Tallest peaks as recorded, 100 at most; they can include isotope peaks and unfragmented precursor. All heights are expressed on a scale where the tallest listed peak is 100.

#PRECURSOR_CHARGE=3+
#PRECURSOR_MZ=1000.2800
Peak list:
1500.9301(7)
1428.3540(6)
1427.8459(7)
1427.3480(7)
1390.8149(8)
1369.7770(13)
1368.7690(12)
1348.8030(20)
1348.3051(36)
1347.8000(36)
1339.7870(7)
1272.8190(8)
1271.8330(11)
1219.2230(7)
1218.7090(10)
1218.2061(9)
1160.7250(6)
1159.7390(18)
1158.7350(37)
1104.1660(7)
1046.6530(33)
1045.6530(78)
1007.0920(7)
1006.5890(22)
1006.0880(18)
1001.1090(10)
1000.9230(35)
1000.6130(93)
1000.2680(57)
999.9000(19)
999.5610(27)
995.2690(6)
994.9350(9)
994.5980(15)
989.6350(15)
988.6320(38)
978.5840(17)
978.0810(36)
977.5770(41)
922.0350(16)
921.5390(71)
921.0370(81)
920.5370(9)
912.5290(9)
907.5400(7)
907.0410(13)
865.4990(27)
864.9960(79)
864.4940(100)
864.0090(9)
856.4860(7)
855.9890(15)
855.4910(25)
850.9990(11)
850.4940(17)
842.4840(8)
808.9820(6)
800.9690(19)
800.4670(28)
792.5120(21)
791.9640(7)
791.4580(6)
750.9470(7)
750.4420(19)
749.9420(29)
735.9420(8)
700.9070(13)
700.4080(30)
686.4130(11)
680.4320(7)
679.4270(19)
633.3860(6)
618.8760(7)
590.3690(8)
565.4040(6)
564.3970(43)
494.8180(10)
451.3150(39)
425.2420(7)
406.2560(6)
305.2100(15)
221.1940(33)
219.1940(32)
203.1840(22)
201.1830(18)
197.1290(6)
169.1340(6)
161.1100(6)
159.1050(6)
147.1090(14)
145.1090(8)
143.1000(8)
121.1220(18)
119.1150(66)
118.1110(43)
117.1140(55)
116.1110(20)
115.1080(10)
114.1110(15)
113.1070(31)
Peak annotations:
y1: 451.3150
y2: 564.3970
y3: 679.4270
y4: 792.5120
y6: 988.6320
y6++: 494.8180
y7: 1045.6530
y8: 1158.7350
y9: 1271.8330
y11: 1500.9301
b1: 406.2560
b3: 633.3860
b5++: 590.3690
b6++: 618.8760
b7++: 700.4080
b8++: 749.9420
b9++: 800.4670
b10++: 864.4940
b11++: 921.0370
b12++: 977.5770
b13++: 1006.0880
b15++: 1104.1660
b17++: 1218.2061
b9-H2O++: 791.4580
b9-NH3++: 791.9640
b10-H2O++: 855.4910
b11-NH3++: 912.5290
p-NH3+++: 994.5980
p+++: 1000.2680
int PV-CO: 169.1340
int PV: 197.1290
intact tag: 305.2100
tag reporter: 113.1070
tag reporter: 114.1110
tag reporter: 115.1080
tag reporter: 116.1110
tag reporter: 117.1140
tag reporter: 118.1110
tag reporter: 119.1150
tag reporter: 121.1220
y2 13C: 565.4040
y3 13C: 680.4320
b7++ 13C: 700.9070
b8++ 13C: 750.4420
b8++ 13C2: 750.9470
b9++ 13C: 800.9690
b10-H2O++ 13C: 855.9890
b10-H2O++ 13C2: 856.4860
b10++ 13C: 864.9960
b10++ 13C2: 865.4990
b11++ 13C: 921.5390
b11++ 13C2: 922.0350
b12++ 13C: 978.0810
b12++ 13C2: 978.5840
y6 13C: 989.6350
p-NH3+++ 13C: 994.9350
p-NH3+++ 13C2: 995.2690
b13++ 13C: 1006.5890
b13++ 13C2: 1007.0920
y7 13C: 1046.6530
y8 13C: 1159.7390
b17++ 13C: 1218.7090
What it could be:
#1 (itraq8)-TNLNK(itraq8)GYVTQIIGPVLDIK(itraq8) 99%
PTMs: an iTRAQ 8-plex tag on the N-terminus, an iTRAQ 8-plex tag on K5 and an iTRAQ 8-plex tag on K19; Monoisotopic mass: 2997.7995 Da; Precursor mass error: +6.2 ppm; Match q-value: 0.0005; Protein match: ATP synthase subunit beta, chloroplastic (atpB, A0T0D2); Protein positions: 4-22; Precursor neutral mass: 2997.818 Da; Residues the ladder does not order: N2-L3, N4-K5, P14-V15

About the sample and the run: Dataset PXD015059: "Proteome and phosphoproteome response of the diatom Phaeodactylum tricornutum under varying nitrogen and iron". Species of origin: Phaeodactylum tricornutum. Recorded for this sample: material: cells. The protein sample was treated with trypsin for digestion. Instrument of acquisition: LTQ Orbitrap Velos.